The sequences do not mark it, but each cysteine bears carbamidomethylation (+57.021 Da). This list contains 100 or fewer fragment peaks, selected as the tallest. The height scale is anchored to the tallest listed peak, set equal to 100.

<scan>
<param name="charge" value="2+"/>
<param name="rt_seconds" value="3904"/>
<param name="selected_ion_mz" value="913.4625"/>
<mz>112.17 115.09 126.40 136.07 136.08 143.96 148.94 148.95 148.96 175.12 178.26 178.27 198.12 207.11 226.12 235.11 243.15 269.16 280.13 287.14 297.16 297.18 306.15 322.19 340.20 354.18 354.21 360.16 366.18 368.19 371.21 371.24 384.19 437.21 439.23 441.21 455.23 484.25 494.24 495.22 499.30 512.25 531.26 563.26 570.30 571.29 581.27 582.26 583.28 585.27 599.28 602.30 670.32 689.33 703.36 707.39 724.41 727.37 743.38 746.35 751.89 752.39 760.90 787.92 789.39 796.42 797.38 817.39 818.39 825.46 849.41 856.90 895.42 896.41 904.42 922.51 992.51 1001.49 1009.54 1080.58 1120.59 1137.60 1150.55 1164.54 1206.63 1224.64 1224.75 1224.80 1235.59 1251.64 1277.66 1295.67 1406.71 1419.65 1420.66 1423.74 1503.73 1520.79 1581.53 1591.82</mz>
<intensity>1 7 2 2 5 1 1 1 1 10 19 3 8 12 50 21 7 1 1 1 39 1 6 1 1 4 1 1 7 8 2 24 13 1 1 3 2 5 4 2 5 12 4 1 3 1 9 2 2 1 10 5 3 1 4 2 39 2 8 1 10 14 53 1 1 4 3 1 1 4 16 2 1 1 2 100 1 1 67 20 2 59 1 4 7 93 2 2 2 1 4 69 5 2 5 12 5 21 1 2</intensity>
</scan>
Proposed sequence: AYAPQASGASPTPQQPVR
Chance of being right: 99%
Molecular formula: C79H124N24O26; Mass error: -0.8 ppm; Backbone bonds with an ion: 14 of 17; Source protein: Hypothetical conserved protein (RHE_CH01516, Q2KA17); Species: Rhizobium etli; Order taken from the database: A1-Y2, P13-Q14, P16-V17
What each peak is:
* 175.12 = y1
* 371.24 = y3
* 499.30 = y4
* 724.41 = y6
* 825.46 = y7
* 922.51 = y8
* 1009.54 = y9
* 1080.58 = y10
* 1137.60 = y11
* 1224.64 = y12
* 1295.67 = y13
* 1423.74 = y14
* 1520.79 = y15
* 760.90 = y15^2
* 1591.82 = y16
* 796.42 = y16^2
* 235.11 = b2
* 306.15 = b3
* 531.26 = b5
* 602.30 = b6
* 689.33 = b7
* 746.35 = b8
* 817.39 = b9
* 904.42 = b10
* 354.21 = y3-NH3
* 707.39 = y6-NH3
* 992.51 = y9-NH3
* 1120.59 = y11-NH3
* 1206.63 = y12-H2O
* 1277.66 = y13-H2O
* 1406.71 = y14-NH3
* 703.36 = y14-H2O^2
* 751.89 = y15-H2O^2
* 752.39 = y15-NH3^2
* 585.27 = b6-NH3
* 207.11 = a2
* 789.39 = a9
* 198.12 = internal PQ-CO
* 226.12 = internal PQ
* 287.14 = internal QAS
* 297.16 = internal APQ
* 354.18 = internal PQQ
* 368.19 = internal APQA
* 384.19 = internal PQAS
* 441.21 = internal PQASG
* 455.23 = internal TPQQ
* 512.25 = internal PQASGA
* 136.08 = immonium Y
* 818.39 = b9 M+1

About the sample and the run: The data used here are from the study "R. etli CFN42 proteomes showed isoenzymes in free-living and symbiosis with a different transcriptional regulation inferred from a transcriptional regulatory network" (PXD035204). The sample was obtained from Rhizobium etli CFN 42. Experimental condition: strain: CFN42; material: free-living cells; setting: free-living culture; time: 6 h growth; medium: minimal medium with ammonium chloride and succinate. Proteins were subjected to digestion with trypsin. Instrument = LTQ; fragmentation = HCD.